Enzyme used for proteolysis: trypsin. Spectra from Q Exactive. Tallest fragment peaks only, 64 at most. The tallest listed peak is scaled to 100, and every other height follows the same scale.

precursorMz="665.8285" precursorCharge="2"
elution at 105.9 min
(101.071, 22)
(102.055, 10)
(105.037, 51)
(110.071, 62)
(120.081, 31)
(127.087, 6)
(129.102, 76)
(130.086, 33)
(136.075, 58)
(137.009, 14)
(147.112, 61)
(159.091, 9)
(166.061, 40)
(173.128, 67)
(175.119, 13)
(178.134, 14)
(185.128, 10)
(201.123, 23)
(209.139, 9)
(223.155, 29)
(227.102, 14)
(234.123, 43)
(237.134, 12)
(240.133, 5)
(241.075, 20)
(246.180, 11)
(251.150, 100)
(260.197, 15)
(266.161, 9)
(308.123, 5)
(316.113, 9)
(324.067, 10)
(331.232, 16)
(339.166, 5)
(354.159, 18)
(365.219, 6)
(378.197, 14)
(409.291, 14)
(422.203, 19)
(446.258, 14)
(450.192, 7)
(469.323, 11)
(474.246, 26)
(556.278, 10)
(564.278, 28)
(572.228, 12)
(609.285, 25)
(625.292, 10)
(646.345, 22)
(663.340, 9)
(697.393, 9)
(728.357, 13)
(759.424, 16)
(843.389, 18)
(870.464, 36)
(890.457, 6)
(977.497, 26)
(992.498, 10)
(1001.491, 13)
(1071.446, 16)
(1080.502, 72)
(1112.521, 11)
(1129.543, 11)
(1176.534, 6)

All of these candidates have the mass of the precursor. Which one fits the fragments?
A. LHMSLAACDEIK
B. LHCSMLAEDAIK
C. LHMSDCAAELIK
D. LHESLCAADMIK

B
The matched b and y ions number 6 for A, 14 for B, 6 for C and 6 for D.

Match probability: 99%
Assignments:
102.06  E immonium
110.07  H immonium
129.10  y(1)-H2O
130.09  y(1)-NH3
147.11  y(1)
223.16  a(2)
251.15  b(2)
260.20  y(2)
316.11  internal-AED
331.23  y(3)
354.16  b(3)
446.26  y(4)
572.23  b(5)
609.29  y(11) 2+
646.35  y(6)
759.42  y(7)
890.46  y(8)
977.50  y(9)
1071.45  b(10)
1080.50  y(10)